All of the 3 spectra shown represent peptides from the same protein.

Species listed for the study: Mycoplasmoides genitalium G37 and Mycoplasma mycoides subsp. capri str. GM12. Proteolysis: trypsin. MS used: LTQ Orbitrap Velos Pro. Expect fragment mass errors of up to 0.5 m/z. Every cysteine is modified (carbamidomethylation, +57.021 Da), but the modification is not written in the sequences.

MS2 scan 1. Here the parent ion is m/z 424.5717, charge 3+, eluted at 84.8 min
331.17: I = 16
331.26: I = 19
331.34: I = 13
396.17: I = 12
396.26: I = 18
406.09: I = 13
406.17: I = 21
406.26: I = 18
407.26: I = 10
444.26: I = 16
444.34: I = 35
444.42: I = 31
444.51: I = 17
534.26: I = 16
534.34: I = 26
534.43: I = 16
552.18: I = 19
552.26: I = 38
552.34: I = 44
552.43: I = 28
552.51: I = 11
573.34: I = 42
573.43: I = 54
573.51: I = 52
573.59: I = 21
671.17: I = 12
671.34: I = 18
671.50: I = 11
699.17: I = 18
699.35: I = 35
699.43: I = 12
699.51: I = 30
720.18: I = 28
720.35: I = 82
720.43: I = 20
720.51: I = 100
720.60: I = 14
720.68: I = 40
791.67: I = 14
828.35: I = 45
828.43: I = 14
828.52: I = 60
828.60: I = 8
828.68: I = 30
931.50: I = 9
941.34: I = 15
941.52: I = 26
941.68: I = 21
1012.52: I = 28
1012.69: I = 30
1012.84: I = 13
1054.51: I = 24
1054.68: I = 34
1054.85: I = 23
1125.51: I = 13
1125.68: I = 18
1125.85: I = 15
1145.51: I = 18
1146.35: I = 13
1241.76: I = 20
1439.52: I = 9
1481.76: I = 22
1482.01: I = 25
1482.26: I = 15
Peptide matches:
- DHLSVFEIAIK (confidence 99%)
Ions assigned: y3 = 331.26 | y4 = 444.34 | b5-H2O = 534.34 | b5 = 552.34 | y5 = 573.43 | b6 = 699.35 | y6 = 720.51 | b7 = 828.52 | b8 = 941.52 | b9 = 1012.69 | b10 = 1125.68

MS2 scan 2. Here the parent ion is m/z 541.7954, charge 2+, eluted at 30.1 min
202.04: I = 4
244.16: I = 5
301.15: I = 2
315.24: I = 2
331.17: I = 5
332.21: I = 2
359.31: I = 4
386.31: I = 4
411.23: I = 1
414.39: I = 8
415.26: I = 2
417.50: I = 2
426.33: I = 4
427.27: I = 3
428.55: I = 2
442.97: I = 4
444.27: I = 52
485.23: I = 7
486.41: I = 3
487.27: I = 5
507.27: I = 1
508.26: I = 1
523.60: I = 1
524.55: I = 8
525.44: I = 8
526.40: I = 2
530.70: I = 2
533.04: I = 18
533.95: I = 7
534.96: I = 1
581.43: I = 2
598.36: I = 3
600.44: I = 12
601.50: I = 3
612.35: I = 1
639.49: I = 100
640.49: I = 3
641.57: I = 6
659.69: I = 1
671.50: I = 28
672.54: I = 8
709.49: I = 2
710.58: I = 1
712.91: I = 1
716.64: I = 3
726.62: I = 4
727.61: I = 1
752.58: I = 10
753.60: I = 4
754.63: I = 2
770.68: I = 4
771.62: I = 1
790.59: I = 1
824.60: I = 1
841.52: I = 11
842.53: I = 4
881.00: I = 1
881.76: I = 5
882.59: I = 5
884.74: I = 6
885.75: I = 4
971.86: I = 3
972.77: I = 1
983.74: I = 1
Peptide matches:
- NSEIPAPVAGK (confidence 99%)
Ions assigned: b2 = 202.04 | b3 = 331.17 | b4-H2O = 426.33 | b4 = 444.27 | y6-NH3 = 525.44 | y6-NH3 M+1 = 526.40 | precursor-H2O(2+) = 533.04 | y7 = 639.49 | y7 M+1 = 640.49 | y8 = 752.58 | y8 M+1 = 753.60

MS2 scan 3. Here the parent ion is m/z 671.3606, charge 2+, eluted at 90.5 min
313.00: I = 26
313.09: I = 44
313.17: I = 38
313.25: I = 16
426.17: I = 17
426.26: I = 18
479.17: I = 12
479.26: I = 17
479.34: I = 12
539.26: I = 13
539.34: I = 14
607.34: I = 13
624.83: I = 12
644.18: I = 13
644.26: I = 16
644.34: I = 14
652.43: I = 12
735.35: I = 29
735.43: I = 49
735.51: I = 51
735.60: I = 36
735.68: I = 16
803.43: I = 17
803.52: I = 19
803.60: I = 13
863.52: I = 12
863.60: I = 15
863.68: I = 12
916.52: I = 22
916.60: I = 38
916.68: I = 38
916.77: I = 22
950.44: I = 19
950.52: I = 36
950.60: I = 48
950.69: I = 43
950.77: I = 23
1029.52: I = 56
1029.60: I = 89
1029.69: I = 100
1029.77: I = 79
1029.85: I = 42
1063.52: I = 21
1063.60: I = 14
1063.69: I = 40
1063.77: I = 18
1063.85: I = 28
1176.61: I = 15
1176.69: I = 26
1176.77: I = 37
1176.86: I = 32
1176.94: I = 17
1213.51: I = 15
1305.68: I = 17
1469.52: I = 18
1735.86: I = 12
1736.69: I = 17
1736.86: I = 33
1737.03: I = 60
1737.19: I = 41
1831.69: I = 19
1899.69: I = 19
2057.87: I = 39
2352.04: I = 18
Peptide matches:
- DYLSKPVLLFM[+15.9949] (confidence 99%)
Ions assigned: y2 = 313.09 | y3 = 426.26 | b4 = 479.26 | y4 = 539.34 | b5 = 607.34 | y6 = 735.51 | b7 = 803.52 | y7 = 863.60 | b8 = 916.60 | y8 = 950.60 | b9 = 1029.69 | y9 = 1063.69 | b10 = 1176.77

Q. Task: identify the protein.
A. Dihydrolipoamide acetyltransferase component of pyruvate dehydrogenase complex (pdhC, A0AAE2JT52, Mycoplasma mycoides).

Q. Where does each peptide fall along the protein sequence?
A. NSEIPAPVAGK (44-54), DHLSVFEIAIK (313-323), DYLSKPVLLFM (418-428).

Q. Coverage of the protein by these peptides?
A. They cover 33 of 428 residues (8%).